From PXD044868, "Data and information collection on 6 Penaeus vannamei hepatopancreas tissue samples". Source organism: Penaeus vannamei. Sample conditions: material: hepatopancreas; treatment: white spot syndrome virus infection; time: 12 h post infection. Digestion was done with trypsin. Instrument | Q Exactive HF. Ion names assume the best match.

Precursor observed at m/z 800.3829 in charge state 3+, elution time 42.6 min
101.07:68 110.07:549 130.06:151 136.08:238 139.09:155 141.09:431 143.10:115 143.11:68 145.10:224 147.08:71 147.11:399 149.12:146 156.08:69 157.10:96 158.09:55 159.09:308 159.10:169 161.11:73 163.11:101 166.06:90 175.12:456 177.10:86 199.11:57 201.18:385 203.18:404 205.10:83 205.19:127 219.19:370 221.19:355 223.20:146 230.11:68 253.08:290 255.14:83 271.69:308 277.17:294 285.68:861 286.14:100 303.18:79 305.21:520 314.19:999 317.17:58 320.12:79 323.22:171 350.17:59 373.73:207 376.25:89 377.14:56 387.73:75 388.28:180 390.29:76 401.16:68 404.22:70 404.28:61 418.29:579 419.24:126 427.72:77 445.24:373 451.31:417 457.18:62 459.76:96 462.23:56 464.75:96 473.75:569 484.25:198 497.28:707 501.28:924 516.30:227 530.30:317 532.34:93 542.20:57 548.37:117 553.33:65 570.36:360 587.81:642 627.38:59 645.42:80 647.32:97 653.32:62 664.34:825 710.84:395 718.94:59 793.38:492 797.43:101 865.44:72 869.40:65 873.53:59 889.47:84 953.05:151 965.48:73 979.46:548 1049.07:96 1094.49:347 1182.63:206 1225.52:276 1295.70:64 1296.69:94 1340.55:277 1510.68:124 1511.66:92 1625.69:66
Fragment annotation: y1 +R at 175.12 | y2 +Q at 303.18 | y3 +T at 404.22 | y4 +P at 501.28 | y5 +Y at 664.34 | y6 +E at 793.38 | y7 +W at 979.46 | y8 +D at 1094.49 | y9 +M at 1225.52 | y10 +D at 1340.55 | y12 +GL at 1510.68 | y13 +D at 1625.69 | b2 +[iTRAQ8plex]-KH at 570.36 | b2^2+ at 285.68 | b3 +G at 627.38 | b3^2+ at 314.19 | b4^2+ +F at 387.73 | b5 +D at 889.47 | b5^2+ at 445.24 | b6^2+ +G at 473.75 | b7^2+ +L at 530.30 | b8^2+ +D at 587.81 | b9^2+ +M at 653.32 | b10^2+ +D at 710.84 | y1-17 at 158.09 | y4-17 at 484.25 | y5-17 at 647.32 | b2-17 at 553.33 | b2-17^2+ at 277.17 | b6-18^2+ at 464.75 | internal GF-28 at 177.10 | internal PT at 199.11 | internal GF at 205.10 | internal TQ at 230.11 | internal GFD at 320.12 | internal GFDG at 377.14 | internal DGLD at 401.16 | internal HGFD at 457.18 | imm. Q at 101.07 | imm. H at 110.07 | imm. Y at 136.08 | imm. W at 159.09
ID: [iTRAQ8plex]-KHGFDGLDMDWEYPTQR
Estimated confidence: 98%
Other contenders: nothing close
Calculated monoisotopic mass: 2398.1319 Da
Precursor error: -2.1 ppm
Measured neutral mass: 2398.127 Da
Order not fixed by the main ion series: K1-H2